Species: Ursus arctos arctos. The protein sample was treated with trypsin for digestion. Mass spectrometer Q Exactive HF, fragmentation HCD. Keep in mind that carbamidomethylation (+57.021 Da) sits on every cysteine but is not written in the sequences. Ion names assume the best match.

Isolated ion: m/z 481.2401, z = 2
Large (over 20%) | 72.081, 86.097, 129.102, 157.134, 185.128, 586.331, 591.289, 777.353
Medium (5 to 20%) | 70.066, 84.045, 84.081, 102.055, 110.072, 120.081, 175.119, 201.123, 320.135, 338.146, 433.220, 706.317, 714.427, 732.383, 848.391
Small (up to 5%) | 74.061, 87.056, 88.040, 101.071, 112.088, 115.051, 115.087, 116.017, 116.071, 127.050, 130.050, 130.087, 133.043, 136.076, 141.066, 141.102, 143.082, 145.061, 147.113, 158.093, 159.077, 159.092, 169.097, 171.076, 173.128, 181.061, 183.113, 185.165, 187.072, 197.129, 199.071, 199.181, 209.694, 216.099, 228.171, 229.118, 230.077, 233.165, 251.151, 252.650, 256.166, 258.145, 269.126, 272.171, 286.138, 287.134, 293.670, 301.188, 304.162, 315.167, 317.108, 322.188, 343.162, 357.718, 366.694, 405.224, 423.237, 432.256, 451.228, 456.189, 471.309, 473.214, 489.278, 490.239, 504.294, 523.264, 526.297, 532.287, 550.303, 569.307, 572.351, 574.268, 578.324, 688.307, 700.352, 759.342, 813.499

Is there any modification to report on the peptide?
Negative.

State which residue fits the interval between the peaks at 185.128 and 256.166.
With a residue mass of 71.037, alanine (A) matches the gap of 71.038.

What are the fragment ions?
- y1 +R, 175.119
- y2 +E, 304.162
- y3 +W, 490.239
- y4 +T, 591.289
- y5 +D, 706.317
- y6 +A, 777.353
- y7 +A, 848.391
- b2 +LA, 185.128
- b3 +A, 256.166
- y1-NH3, 158.093
- y2-NH3, 287.134
- y3-NH3, 473.214
- y4-NH3, 574.268
- y5-H2O, 688.307
- y6-H2O, 759.342
- a2, 157.134
- a3, 228.171
- internal AA-CO, 115.087
- internal AA, 143.082
- internal AD-CO, 159.077
- internal AD, 187.072
- imm(T), 74.061
- imm(E-H2O), 84.045
- imm(L/I), 86.097
- imm(D), 88.040
- imm(E), 102.055
- imm(R-NH3), 112.088
- imm(W), 159.092

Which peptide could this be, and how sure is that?
LAADTWER (almost certain, 99%)

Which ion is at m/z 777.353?
The peak at m/z 777.353 is assigned to y6, which represents the last 6 residues (ADTWER), charge 1+.

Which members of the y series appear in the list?
y1, y2, y3, y4, y5, y6 and y7.